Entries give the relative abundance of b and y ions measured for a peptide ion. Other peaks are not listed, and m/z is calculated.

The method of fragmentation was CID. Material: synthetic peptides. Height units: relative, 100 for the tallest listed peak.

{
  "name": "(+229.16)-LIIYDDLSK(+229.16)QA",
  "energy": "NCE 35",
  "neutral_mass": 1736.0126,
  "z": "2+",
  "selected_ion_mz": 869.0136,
  "MZ": [824.490,775.488,456.338,760.460,962.540,847.513,1168.605,890.514,1281.689,343.254,569.422,1394.773,1005.541,662.403,732.486,575.371,1075.624,1162.656,445.761],
  "ab": [100,87,77,77,74,72,72,70,61,56,56,40,36,25,23,15,15,10,1],
  "assignment": ["b10^2","y5","b2","b9^2","b6","b5","y8","y6","y9","b1","b3","y10","y7","y4","b4","y3","b7","b8","y6^2"]
}

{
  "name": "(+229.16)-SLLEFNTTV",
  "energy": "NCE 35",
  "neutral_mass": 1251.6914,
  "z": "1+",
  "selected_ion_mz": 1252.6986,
  "MZ": [672.413,933.524,1034.572,819.481,1135.620,543.370,430.286,936.504],
  "ab": [100,95,86,76,72,34,13,1],
  "assignment": ["b4","b6","b7","b5","b8","b3","b2","y8"]
}

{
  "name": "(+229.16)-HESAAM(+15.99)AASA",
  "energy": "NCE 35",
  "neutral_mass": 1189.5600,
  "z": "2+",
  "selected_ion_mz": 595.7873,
  "MZ": [507.747,551.263,472.229,248.124,436.710,943.451,537.234,725.378,872.413,466.197,1014.488,496.272,654.341],
  "ab": [100,69,23,9,9,7,6,3,3,2,2,1,1],
  "assignment": ["b8^2","b9^2","b7^2","y3","b6^2","b7","y6","b5","b6","y5","b8","b2","b4"]
}

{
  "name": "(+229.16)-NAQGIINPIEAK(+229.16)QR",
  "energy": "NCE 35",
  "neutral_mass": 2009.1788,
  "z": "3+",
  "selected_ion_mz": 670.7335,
  "MZ": [713.414,940.541,600.330,833.994,918.541,535.830,826.498,1070.652,734.446,592.851,366.240,649.393,860.515,798.475,543.309,731.473,854.512,1184.695,344.213,415.250,660.435,1279.721,973.599,1297.779,430.761,487.303,705.935,1150.678,303.178,330.721,1467.885],
  "ab": [100,83,76,65,65,63,63,57,54,52,48,46,43,35,30,30,30,28,26,20,11,11,9,9,7,4,4,4,2,2,2],
  "assignment": ["b5","b7","b4","y13^2","b13^2","y7^2","b6","y7","y11^2","y8^2","y4^2","y9^2","y5","y12^2","b3","y4","b12^2","y8","b1","b2","y3","b10","y6","y9","y5^2","y6^2","y10^2","b9","y2","y3^2","y11"]
}

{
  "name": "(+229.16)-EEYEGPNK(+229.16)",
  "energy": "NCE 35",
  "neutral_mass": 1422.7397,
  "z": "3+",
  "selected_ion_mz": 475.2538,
  "MZ": [294.189,376.276,322.700,468.753,587.371,490.319,359.213,387.221,644.393,780.361,837.383,651.319,533.274],
  "ab": [100,54,50,46,46,29,21,21,17,17,17,8,4],
  "assignment": ["y3^2","y1","y4^2","y6^2","y3","y2","b1","y5^2","y4","b4","b5","b3","y7^2"]
}

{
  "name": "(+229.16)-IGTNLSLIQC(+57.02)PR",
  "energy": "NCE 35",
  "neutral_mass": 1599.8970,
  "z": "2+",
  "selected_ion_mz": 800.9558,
  "MZ": [1258.657,873.461,1041.651,928.567,615.366,343.254,1169.709,728.450,786.429,815.482,673.345,986.545,1100.588,1201.636,1329.740,560.261,400.276,501.323,432.202,1426.793,272.172,601.322,629.832],
  "ab": [100,47,44,41,36,31,31,30,27,26,25,25,25,20,19,18,14,14,11,8,7,1,1],
  "assignment": ["y11","y7","b8","b7","b4","b1","b9","b5","y6","b6","y5","y8","y9","y10","b10","y4","b2","b3","y3","b11","y2","y10^2","y11^2"]
}

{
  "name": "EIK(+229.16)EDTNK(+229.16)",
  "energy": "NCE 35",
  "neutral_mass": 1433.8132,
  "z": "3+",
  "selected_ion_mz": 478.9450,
  "MZ": [376.276,490.319,596.851,591.366,296.187,706.393,422.734,600.392,653.393,418.222,530.280,245.663,353.700,365.221,243.134,729.434,300.700,844.461,835.436,188.642],
  "ab": [100,83,69,54,20,18,15,13,13,8,8,7,6,6,5,5,4,4,3,1],
  "assignment": ["y1","y2","y6^2","y3","y3^2","y4","b5^2","b3","y7^2","y5^2","b7^2","y2^2","y4^2","b4^2","b2","b4","b3^2","b5","y5","y1^2"]
}

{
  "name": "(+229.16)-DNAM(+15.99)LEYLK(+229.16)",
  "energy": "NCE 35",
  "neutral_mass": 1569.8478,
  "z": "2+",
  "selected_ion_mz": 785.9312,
  "MZ": [652.423,376.276,919.439,1195.587,345.197,1226.665,894.550,489.360,677.313,530.277,1082.503,1041.585,459.240,613.836,1112.622,781.466,790.397],
  "ab": [100,77,54,48,44,38,37,36,32,29,28,20,19,15,10,6,3],
  "assignment": ["y3","y1","b6","b8","b1","y8","y5","y2","b4","b3","b7","y6","b2","y8^2","y7","y4","b5"]
}

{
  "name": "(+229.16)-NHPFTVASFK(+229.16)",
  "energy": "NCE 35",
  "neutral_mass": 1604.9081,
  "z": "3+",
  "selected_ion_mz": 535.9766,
  "MZ": [498.777,610.376,463.258,681.413,481.272,376.276,523.344,413.724,363.200,563.329,725.393,881.529,780.482,615.827,441.268,514.803,542.293,826.441,390.744,289.666,578.325,341.210,344.213],
  "ab": [100,92,69,60,58,56,52,41,39,36,23,15,14,11,10,4,4,4,3,2,2,1,1],
  "assignment": ["b7^2","y3","b6^2","y4","b2","y1","y2","b5^2","b4^2","y8^2","b4","y6","y5","b9^2","y6^2","y7^2","b8^2","b5","y5^2","b3^2","b3","y4^2","b1"]
}

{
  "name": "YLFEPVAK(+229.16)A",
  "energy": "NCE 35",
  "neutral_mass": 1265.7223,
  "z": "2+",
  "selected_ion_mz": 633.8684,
  "MZ": [714.471,589.345,553.266,357.739,277.155,495.795,518.350,843.514,447.313,990.582,424.223,617.418,749.387,820.424,422.260,552.337,650.318],
  "ab": [100,78,50,23,17,16,14,14,12,10,9,7,6,6,3,3,1],
  "assignment": ["y5","b8^2","b4","y5^2","b2","y7^2","y3","y6","y2","y7","b3","y4","b6","b7","y6^2","y8^2","b5"]
}

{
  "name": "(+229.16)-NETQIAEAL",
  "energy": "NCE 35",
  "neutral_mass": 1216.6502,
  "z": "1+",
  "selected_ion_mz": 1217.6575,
  "MZ": [1015.526,1086.563,815.446,886.483,702.362,473.256,574.303],
  "ab": [100,92,59,51,47,9,9],
  "assignment": ["b7","b8","b5","b6","b4","b2","b3"]
}

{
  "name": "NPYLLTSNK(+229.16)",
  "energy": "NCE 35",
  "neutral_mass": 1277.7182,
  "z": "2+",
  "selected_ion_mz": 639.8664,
  "MZ": [678.398,791.482,577.351,490.319,601.334,488.250,376.276,904.567,702.382,375.166,534.319,582.845,789.414,903.457,212.103,1067.630,396.245],
  "ab": [100,77,69,54,45,38,32,32,28,22,22,17,10,6,4,4,3],
  "assignment": ["y4","y5","y3","y2","b5","b4","y1","y6","b6","b3","y7^2","y8^2","b7","b8","b2","y7","y5^2"]
}

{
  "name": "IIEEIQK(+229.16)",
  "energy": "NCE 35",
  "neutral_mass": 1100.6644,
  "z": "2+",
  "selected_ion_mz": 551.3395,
  "MZ": [504.334,376.276,598.345,485.261,617.418,438.255,875.504,726.403,746.461,227.175,356.218,494.797,373.734],
  "ab": [100,58,48,40,26,23,21,19,19,8,8,6,2],
  "assignment": ["y2","y1","b5","b4","y3","y5^2","y5","b6","y4","b2","b3","y6^2","y4^2"]
}

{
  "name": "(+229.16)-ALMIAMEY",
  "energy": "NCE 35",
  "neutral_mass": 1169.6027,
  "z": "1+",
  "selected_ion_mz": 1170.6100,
  "MZ": [989.536,729.453,860.494,658.416,545.332,414.291],
  "ab": [100,47,33,30,25,9],
  "assignment": ["b7","b5","b6","b4","b3","b2"]
}